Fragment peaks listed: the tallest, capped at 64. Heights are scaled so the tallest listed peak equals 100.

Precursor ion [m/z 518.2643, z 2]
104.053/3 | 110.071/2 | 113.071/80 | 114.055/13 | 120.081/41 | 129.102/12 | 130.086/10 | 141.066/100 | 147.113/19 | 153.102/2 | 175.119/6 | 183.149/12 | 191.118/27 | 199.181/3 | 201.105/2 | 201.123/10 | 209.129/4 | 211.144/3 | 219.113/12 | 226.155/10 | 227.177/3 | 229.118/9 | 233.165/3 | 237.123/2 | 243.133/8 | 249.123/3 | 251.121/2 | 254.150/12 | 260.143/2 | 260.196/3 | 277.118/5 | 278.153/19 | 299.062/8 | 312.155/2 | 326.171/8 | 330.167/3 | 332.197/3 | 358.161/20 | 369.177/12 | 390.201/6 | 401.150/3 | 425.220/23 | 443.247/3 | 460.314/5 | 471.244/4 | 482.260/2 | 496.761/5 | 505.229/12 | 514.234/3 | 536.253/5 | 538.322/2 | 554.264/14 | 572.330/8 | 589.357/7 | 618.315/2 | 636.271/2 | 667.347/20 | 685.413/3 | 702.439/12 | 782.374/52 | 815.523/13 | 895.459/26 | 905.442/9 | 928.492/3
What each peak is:
147.113 → y1 +K
278.153 → y2 +M
425.220 → y3 +F
554.264 → y4 +E
667.347 → y5 +I
782.374 → y6 +D
895.459 → y7 +L
141.066 → b1 +[+43.0058]-P
254.150 → b2 +L
369.177 → b3 +D
482.260 → b4 +I
129.102 → y1-H2O
130.086 → y1-NH3
260.143 → y2-H2O
536.253 → y4-H2O
113.071 → a1
226.155 → a2
201.123 → internal-LD-CO
229.118 → internal-LD
243.133 → internal-IE
249.123 → internal-EF-CO
277.118 → internal-EF
358.161 → internal-DIE
390.201 → internal-IEF
471.244 → internal-LDIE
505.229 → internal-DIEF
104.053 → imm M
120.081 → imm F
Possible peptides:
1. [+43.0058]-PLDIEFMK (80%)
2. [+43.0058]-PLDLEFMK (15%)
These differ only by I and L, which have the same mass.
Measured neutral mass: 1034.514 Da

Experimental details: Sample from Homo sapiens. Enzyme used for proteolysis: trypsin. How were the ions fragmented? By HCD.